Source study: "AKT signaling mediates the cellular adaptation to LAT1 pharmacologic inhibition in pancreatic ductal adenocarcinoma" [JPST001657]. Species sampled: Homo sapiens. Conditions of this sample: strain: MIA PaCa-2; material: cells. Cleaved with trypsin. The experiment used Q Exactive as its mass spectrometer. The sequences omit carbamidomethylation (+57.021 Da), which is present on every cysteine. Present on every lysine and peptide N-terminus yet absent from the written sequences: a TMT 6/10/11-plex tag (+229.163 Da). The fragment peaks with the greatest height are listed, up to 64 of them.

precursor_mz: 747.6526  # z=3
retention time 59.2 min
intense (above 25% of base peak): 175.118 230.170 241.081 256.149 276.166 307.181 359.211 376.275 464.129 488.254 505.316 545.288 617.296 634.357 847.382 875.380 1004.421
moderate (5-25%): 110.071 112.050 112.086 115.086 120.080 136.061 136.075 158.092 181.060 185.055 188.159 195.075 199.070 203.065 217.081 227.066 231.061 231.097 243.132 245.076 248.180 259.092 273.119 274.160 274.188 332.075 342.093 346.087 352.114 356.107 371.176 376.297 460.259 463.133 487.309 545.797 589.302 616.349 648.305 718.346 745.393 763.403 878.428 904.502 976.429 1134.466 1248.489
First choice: EEEEEEEDDDEEEK
Match confidence: 99%
PTMs: only the fixed ones | Formula: C84[13C]8H139N17[15N]2O45 | Precursor error: -1.0 ppm | Stretches of unproven order: E7-D8
Peaks accounted for: y1 = 376.275 | y2 = 505.316 | y3 = 634.357 | y4 = 763.403 | y5 = 878.428 | b1 = 359.211 | b2 = 488.254 | b3 = 617.296 | b5 = 875.380 | b6 = 1004.421 | b8 = 1248.489 | y2-H2O = 487.309 | y3-H2O = 616.349 | y4-H2O = 745.393 | y6-NH3 = 976.429 | a2 = 460.259 | a3 = 589.302 | a5 = 847.382 | int(DDD) = 346.087 | intact tag = 230.170